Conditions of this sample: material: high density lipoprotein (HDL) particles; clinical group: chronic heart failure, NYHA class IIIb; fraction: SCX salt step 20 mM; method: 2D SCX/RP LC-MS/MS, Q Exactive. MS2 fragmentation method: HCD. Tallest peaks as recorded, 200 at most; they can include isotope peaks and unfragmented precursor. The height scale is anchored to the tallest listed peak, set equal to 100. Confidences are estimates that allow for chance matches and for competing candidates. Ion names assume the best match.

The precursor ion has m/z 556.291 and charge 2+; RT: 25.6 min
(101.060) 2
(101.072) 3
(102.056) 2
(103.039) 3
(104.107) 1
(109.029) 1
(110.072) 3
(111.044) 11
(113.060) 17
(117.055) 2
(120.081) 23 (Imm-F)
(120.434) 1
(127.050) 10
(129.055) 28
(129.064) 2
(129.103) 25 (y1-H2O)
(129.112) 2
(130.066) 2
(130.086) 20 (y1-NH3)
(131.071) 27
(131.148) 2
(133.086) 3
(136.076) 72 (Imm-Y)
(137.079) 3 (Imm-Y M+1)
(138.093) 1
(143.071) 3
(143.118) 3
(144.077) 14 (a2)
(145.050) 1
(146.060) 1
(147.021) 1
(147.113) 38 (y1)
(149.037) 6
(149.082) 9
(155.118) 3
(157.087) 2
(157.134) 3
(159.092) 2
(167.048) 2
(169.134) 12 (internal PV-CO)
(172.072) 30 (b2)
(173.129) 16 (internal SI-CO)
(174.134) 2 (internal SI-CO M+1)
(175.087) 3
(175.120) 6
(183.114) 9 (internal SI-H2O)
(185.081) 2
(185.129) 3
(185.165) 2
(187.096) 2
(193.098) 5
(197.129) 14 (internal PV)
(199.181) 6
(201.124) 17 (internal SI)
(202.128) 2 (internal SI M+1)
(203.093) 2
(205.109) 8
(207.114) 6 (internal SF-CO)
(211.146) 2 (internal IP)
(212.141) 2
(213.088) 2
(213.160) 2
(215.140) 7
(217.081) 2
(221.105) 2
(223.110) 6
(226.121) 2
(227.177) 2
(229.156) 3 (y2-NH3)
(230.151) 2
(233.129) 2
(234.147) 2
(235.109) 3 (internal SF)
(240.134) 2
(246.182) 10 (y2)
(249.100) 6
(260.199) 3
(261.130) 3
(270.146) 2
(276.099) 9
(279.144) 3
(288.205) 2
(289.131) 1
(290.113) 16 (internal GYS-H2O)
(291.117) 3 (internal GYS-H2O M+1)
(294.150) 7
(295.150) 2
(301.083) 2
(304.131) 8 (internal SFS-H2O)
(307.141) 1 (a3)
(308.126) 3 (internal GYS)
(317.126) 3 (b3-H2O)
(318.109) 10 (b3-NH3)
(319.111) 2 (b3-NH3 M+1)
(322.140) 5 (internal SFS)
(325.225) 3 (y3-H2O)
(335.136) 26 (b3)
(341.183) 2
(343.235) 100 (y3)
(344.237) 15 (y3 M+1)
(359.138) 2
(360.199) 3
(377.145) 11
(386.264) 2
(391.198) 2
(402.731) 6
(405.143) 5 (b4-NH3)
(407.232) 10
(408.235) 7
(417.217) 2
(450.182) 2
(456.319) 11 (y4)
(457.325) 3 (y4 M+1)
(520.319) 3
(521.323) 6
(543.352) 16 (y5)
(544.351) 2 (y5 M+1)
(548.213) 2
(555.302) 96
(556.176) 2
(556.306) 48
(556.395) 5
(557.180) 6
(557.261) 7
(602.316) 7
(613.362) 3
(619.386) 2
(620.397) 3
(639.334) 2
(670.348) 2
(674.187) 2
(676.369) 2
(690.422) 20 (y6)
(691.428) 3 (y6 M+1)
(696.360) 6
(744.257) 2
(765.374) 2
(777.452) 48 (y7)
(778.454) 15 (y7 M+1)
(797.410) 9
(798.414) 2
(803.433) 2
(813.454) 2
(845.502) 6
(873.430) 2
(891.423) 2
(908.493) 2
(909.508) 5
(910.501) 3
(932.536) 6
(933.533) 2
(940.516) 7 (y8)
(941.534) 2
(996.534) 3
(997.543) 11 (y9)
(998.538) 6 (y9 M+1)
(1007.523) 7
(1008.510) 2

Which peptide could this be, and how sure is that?
NGYSFSIPVK (prob. 0.99)

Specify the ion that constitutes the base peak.
m/z 343.235 is assigned as y3, that is, the last 3 residues (PVK), charge 1+.